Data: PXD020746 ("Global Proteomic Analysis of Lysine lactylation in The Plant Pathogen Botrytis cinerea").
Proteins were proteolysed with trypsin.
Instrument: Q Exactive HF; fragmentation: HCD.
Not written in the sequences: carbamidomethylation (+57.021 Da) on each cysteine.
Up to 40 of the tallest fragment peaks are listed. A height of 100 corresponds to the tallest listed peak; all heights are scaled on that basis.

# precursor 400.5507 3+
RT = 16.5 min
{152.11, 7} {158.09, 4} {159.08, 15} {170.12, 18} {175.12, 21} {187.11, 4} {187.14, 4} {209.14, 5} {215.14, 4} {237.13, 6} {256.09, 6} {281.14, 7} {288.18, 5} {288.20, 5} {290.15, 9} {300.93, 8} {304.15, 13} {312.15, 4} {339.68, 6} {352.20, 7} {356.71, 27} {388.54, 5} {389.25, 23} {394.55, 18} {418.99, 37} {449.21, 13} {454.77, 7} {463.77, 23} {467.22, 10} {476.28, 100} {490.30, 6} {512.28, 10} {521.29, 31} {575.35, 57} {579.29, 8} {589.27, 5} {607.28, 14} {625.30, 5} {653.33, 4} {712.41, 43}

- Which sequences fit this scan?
  GTDK[hydroxyisobutyryl]HVSTIR
P(correct): 0.90
Other contenders: none

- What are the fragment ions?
  158.09 [y1-NH3+], 159.08 [b2+], 175.12 [y1+], 187.11 [internal VS], 187.14 [internal TI-CO], 209.14 [internal HV-CO], 215.14 [internal TI], 237.13 [internal HV], 256.09 [b3-H2O+], 288.18 [y5++], 288.20 [y2+], 304.15 [b5-H2O++], 352.20 [internal K[hydroxyisobutyryl]H], 356.71 [y6++], 389.25 [y3+], 394.55 [parent-H2O+++], 454.77 [y7-H2O++], 463.77 [y7++], 467.22 [internal DK[hydroxyisobutyryl]H], 476.28 [y4+], 512.28 [y8-H2O++], 521.29 [y8++], 575.35 [y5+], 607.28 [b5-H2O+], 625.30 [b5+], 712.41 [y6+]

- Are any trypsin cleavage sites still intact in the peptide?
  No site was missed.

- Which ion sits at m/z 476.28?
  That's y4+ at m/z 476.28, in other words the last 4 residues (STIR), charge 1+.